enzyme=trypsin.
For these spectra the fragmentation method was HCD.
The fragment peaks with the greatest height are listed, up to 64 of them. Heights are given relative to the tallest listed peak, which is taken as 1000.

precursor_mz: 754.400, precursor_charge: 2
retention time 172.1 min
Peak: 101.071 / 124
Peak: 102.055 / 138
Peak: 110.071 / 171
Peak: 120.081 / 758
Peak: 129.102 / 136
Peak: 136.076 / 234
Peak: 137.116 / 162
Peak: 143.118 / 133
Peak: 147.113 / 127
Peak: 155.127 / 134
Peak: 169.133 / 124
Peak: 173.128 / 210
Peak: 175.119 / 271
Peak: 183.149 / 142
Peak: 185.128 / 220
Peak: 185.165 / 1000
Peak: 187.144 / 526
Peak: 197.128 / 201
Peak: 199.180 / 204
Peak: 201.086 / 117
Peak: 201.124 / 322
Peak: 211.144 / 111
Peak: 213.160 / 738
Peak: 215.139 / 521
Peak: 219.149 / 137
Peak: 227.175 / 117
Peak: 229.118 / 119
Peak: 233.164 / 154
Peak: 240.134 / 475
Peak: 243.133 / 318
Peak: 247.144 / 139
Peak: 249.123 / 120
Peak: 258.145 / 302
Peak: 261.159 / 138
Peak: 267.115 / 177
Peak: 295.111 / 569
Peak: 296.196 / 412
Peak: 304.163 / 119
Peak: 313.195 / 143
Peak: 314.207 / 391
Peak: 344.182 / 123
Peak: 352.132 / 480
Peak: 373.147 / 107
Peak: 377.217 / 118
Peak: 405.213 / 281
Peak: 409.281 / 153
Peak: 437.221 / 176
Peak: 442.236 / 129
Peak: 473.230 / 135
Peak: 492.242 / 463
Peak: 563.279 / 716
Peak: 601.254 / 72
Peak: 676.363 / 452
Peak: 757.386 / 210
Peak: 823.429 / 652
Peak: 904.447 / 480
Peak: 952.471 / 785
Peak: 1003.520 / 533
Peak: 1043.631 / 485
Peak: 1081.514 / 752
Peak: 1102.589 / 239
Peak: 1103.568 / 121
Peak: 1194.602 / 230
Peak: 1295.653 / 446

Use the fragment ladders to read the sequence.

The precursor is at m/z 754.400, its charge is 2+, and its neutral mass is 1506.785 Da.

With water plus a proton (19.018) as the starting point, the y ladder from the C-terminus reads:
y1 175.119: +156.101 = R
y2 304.163: +129.044 = a mass that would fit E
y3 405.213: +101.050 = T
y4 492.242: +87.029 = S
y5 563.279: +71.037 = A
y6 676.363: +113.084 = L/I
y7 823.429: +147.066 = F
y8 952.471: +129.042 = E
y9 1081.514: +129.043 = E
y10 1194.602: +113.088 = L/I
y11 1295.653: +101.051 = T
What remains between the final y ion and the whole peptide (MH+)? 212.14 = possibly L/I + V (order not shown)

Take a proton (1.007) as the start and read the b series from the N-terminus:
b2 213.160: +212.153 = possibly L/I + V (order not shown)
b3 314.207: +101.047 = T

The steps fix [212.153 Da]TLEEFLAST[129.044 Da]R, where a mass stands for residues that they leave open. I and L are not distinguished.

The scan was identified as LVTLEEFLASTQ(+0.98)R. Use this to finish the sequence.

LV accounts for the 212.153 gap (calc. 212.152).
Q(+0.98) accounts for the 129.044 gap (calc. 129.043).
Calculated mass 1506.793 Da; observed 1506.785 Da.

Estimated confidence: near certain
Fragment annotation: 175.12 y(1)+, 304.16 y(2)+, 405.21 y(3)+, 492.24 y(4)+, 563.28 y(5)+, 676.36 y(6)+, 823.43 y(7)+, 952.47 y(8)+, 1081.51 y(9)+, 1194.60 y(10)+, 1295.65 y(11)+, 213.16 b(2)+, 314.21 b(3)+, 296.20 b(3)-H2O+, 409.28 b(4)-H2O+, 185.17 a(2)+, 173.13 internal VT-CO, 185.13 internal LA, 187.14 internal TL-CO, 197.13 internal TL-H2O, 201.12 internal VT, 215.14 internal TL, 233.16 internal FL-CO, 243.13 internal LE, 261.16 internal FL, 344.18 internal TLE, 102.06 imm. E, 120.08 imm. F